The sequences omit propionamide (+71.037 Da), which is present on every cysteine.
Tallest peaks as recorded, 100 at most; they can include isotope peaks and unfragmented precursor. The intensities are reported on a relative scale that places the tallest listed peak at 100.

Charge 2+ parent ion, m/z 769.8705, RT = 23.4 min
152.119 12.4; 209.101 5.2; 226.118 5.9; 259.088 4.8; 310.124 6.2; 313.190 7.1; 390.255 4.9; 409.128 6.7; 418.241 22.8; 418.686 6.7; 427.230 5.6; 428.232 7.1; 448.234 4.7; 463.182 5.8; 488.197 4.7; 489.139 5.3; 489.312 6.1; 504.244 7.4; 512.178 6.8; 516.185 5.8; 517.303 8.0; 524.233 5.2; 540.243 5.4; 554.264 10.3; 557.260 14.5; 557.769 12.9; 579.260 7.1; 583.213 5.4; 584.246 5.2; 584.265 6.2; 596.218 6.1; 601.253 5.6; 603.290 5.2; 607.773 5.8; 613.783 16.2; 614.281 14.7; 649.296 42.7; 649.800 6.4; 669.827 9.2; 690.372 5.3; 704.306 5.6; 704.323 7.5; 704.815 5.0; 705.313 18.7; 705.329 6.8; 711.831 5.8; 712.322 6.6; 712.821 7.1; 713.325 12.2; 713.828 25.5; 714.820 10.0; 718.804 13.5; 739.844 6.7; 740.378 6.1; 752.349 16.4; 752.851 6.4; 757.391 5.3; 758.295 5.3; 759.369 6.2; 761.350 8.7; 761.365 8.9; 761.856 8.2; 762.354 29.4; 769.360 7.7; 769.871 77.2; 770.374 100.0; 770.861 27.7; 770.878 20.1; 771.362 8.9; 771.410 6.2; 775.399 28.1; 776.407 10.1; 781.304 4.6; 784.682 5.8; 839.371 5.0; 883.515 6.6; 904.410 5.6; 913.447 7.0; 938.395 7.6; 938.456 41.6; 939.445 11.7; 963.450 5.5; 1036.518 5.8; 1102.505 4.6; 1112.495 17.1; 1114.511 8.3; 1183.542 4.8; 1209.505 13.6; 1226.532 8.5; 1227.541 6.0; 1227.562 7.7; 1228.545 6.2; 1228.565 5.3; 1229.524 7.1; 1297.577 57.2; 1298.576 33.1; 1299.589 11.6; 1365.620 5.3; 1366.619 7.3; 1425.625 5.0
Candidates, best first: {"LQANCYEEVKDR": "almost certain"}
Monoisotopic mass: 1537.7195 Da
Explained intensity: 52%
Backbone bonds with an ion: 8 of 11
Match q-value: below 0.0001
Source protein: Cofilin-1 (CFL1, P23528)
Location: 135-146
Protein's organism: Homo sapiens
Observed mass: 1537.726 Da
Peptide ends: one end was not made by the enzyme
Ion assignments: y3 +KDR at 418.241; y4 +V at 517.303; y6 +EE at 775.399; y7 +Y at 938.456; y8 +C at 1112.495; y9 +N at 1226.532; y9++ at 613.783; y10 +A at 1297.577; y10++ at 649.296; y11 +Q at 1425.625; y11++ at 713.325; b3 +LQA at 313.190; b4 +N at 427.230; y6-H2O at 757.391; y9-NH3 at 1209.505; y11-H2O++ at 704.323; b5-NH3 at 584.246; p-NH3++ at 761.350; p++ at 769.871; y9++ 13C at 614.281; y10++ 13C at 649.800; p-NH3++ 13C at 761.856; p++ 13C at 770.374; p++ 13C2 at 770.878; y6 13C at 776.407; y9 13C at 1227.541; y9 13C2 at 1228.545; y10 13C at 1298.576; y10 13C2 at 1299.589

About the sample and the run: Species: Homo sapiens. The sample: material: cerebral cortex; clinical group: Alzheimer disease; extract: sarkosyl-insoluble fraction. Proteins were cut into peptides with trypsin. These spectra were measured on timsTOF Pro.